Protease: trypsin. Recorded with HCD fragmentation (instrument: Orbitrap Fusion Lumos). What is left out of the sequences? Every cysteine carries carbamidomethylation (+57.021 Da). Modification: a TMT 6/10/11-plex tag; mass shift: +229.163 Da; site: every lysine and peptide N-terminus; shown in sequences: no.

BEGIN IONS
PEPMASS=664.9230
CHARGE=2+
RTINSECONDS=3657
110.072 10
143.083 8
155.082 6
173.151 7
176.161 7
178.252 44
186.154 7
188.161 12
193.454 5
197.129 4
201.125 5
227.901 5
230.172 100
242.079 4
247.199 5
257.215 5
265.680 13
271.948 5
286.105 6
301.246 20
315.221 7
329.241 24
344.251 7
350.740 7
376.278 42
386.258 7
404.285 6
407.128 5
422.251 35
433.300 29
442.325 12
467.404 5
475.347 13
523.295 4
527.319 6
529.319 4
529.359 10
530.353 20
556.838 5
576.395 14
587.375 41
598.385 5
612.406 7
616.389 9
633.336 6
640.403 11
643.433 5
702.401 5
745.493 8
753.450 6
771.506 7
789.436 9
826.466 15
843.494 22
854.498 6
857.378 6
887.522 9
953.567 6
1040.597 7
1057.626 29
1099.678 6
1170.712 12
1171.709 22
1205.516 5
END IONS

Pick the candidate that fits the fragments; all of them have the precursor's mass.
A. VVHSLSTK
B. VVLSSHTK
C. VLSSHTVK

Choice C, VLSSHTVK. The b and y ion matches total 3 for A, 3 for B and 11 for C.

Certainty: high, 99%
Explained peaks: 110.072 [Imm-H] | 230.172 [whole tag] | 301.246 [a1] | 329.241 [b1] | 376.278 [y1] | 442.325 [b2] | 475.347 [y2] | 529.359 [b3] | 576.395 [y3] | 598.385 [b4-H2O] | 616.389 [b4] | 753.450 [b5] | 854.498 [b6] | 887.522 [y6] | 953.567 [b7]